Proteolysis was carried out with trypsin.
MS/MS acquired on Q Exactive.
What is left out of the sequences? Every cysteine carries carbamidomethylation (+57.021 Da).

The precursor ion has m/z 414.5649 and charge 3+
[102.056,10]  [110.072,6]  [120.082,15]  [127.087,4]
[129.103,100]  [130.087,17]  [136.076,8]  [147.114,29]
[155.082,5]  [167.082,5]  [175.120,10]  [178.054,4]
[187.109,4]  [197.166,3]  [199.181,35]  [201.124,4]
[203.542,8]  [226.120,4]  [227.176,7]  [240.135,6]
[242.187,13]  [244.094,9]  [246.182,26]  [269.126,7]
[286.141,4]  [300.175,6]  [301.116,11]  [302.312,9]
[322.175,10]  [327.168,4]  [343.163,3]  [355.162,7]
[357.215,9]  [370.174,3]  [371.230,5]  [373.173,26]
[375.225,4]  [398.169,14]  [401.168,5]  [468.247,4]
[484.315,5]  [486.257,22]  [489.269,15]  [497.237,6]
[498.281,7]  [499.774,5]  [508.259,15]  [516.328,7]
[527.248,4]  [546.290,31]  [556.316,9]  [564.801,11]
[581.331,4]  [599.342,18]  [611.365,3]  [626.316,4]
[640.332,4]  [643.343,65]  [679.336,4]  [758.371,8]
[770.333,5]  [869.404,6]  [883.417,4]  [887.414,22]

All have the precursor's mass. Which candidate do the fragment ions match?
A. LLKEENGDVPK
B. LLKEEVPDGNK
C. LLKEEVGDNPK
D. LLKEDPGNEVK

D

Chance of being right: 99%
Identified fragments: imm E 102.06; internal PG-CO 127.09; y1-H2O+ 129.10; y1-NH3+ 130.09; y1+ 147.11; internal PG 155.08; a2+ 199.18; b2+ 227.18; internal LK 242.19; internal NE 244.09; y2+ 246.18; internal PGN 269.13; b5++ 300.18; internal GNE 301.12; y6++ 322.18; internal NEV 343.16; internal KED-H2O 355.16; y3-H2O+ 357.22; internal LKE 371.23; internal KED 373.17; y3+ 375.23; internal PGNE 398.17; b4+ 484.32; internal LKED 486.26; y4+ 489.27; internal PGNEV 497.24; y9++ 508.26; y5+ 546.29; y10++ 564.80; b5-H2O+ 581.33; b5+ 599.34; y6-NH3+ 626.32; y6+ 643.34; y7+ 758.37; y8-H2O+ 869.40; y8+ 887.41